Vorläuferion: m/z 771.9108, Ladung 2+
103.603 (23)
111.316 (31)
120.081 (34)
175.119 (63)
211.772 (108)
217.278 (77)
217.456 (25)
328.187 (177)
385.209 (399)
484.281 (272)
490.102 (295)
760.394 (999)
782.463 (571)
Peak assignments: {"y1": 175.119, "b3": 328.187, "b4": 385.209, "b5": 484.281, "y8": 760.394}
Candidate sequences: {"(fo)-SVLGVEAVAAAVSDAR": "40%"}
Precursor neutral mass: 1541.807 Da

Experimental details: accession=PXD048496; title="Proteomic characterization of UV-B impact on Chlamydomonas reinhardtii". Sample from Chlamydomonas reinhardtii. The enzyme used for digestion was trypsin. Instrument = Q Exactive HF.